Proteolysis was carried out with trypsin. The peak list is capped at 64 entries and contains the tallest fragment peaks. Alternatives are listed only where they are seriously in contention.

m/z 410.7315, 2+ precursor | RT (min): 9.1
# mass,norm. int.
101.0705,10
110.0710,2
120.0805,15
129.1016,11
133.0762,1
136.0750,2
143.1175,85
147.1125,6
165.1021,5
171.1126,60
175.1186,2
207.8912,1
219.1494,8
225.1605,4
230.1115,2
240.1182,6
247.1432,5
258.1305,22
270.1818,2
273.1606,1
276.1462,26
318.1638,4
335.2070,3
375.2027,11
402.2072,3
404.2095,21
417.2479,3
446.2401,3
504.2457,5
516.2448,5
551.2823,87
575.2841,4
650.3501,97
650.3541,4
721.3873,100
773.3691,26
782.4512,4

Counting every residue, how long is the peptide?
Number of residues: 7.

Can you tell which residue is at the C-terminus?
Lysine, written K.

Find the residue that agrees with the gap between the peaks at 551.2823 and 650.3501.
The interval measures 99.0678 and matches valine (V), residue mass 99.0684.

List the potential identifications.
VAVFQEK
Conf.: 99%
Next best: none close

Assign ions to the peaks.
147.1125 → y1
404.2095 → y3
551.2823 → y4
276.1462 → y4++
650.3501 → y5
721.3873 → y6
171.1126 → b2
270.1818 → b3
417.2479 → b4
129.1016 → y1-H2O
143.1175 → a2
219.1494 → VF-CO internal
247.1432 → VF internal
375.2027 → VFQ internal
446.2401 → AVFQ internal
504.2457 → VFQE internal
101.0705 → imm(Q)
120.0805 → imm(F)

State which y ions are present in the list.
y1, y3, y4, y5 and y6.

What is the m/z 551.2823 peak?
For m/z 551.2823, the assignment is y4: the last 4 residues (FQEK), charge 1+.

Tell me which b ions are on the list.
b2, b3 and b4.